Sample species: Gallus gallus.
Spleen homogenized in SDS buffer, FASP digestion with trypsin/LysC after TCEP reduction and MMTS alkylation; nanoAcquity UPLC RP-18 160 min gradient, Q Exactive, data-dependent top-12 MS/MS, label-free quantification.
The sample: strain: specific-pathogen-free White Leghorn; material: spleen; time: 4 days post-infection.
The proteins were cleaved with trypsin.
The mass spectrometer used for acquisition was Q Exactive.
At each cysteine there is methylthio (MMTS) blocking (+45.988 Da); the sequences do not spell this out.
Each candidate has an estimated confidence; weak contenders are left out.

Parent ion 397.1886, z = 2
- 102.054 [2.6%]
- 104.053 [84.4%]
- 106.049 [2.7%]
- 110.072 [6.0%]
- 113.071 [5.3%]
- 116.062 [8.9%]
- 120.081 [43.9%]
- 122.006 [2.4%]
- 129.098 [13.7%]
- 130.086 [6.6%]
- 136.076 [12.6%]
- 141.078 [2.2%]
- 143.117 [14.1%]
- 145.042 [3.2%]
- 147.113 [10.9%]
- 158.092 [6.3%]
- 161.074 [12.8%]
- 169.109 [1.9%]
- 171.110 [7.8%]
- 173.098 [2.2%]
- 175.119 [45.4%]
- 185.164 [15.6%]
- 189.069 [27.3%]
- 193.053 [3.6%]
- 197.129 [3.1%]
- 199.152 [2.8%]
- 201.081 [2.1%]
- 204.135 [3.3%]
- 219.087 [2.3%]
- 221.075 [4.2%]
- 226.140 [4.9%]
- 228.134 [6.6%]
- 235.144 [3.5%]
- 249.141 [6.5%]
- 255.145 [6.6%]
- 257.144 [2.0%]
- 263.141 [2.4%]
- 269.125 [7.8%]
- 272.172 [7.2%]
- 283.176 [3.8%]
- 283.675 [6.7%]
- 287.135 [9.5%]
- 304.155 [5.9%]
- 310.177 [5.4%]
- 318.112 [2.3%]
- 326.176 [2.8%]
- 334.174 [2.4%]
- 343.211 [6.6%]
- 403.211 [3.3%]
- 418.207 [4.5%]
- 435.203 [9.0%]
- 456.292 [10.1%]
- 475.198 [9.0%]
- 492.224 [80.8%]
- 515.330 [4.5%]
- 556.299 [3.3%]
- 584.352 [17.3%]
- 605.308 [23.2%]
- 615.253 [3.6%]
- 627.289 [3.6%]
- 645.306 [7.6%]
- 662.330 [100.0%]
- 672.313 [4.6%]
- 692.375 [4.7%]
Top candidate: MGIGMER (confidence 98%)
Mods: none
Theoretical neutral mass: 792.3622 Da
Error: +0.5 ppm
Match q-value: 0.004
Protein match: Heterogeneous nuclear ribonucleoprotein M (HNRNPM, A0A8V1AIA0)
Taxon: Gallus gallus
Precursor neutral mass: 792.363 Da
Residues whose order the peaks leave open: M5-E6
Fragment matches: 102.054 immonium E | 104.053 immonium M | 158.092 y(1)-NH3 | 161.074 a(2) | 175.119 y(1) | 189.069 b(2) | 228.134 int GIG | 287.135 y(2)-NH3 | 318.112 int GME | 435.203 y(3) | 475.198 y(4)-NH3 | 492.224 y(4) | 605.308 y(5) | 645.306 y(6)-NH3 | 662.330 y(6)